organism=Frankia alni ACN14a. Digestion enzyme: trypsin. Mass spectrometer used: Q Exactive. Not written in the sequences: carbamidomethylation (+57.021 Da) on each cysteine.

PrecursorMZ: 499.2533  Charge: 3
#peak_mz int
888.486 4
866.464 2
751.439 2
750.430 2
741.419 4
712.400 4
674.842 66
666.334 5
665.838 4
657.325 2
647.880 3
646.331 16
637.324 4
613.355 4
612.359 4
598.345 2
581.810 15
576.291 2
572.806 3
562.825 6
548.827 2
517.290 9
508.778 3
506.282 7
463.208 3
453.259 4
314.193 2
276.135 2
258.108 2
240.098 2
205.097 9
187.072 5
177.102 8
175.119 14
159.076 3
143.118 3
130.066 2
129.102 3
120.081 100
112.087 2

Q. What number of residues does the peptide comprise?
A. The peptide is 11 residues long.

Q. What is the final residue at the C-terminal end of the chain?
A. R, arginine.

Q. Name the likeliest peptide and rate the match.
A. FGEEQFQLWRR (prob. 99%)

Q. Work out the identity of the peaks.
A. 112.087 is immonium R-NH3, 120.081 is immonium F, 159.076 is int(GE-CO), 175.119 is y1, 177.102 is a2, 187.072 is int(GE), 205.097 is b2, 240.098 is int(EQ-H2O), 258.108 is int(EQ), 276.135 is int(QF), 314.193 is y2-NH3, 453.259 is y6²⁺, 508.778 is y7-NH3²⁺, 572.806 is y8-H2O²⁺, 581.810 is y8²⁺, 613.355 is y4-NH3, 637.324 is y9-H2O²⁺, 646.331 is y9²⁺, 665.838 is y10-H2O²⁺, 666.334 is y10-NH3²⁺, 674.842 is y10²⁺, 741.419 is y5-NH3, 888.486 is y6-NH3

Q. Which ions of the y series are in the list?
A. y1, y6, y8, y9 and y10.

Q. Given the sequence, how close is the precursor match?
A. The calculated value is m/z 499.2529, and the resulting error is +0.9 ppm.

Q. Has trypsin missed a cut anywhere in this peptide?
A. 1 altogether: after R10.

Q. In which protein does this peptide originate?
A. 2,3-bisphosphoglycerate-dependent phosphoglycerate mutase (gpmA, Q0RS35), residues 105 to 115.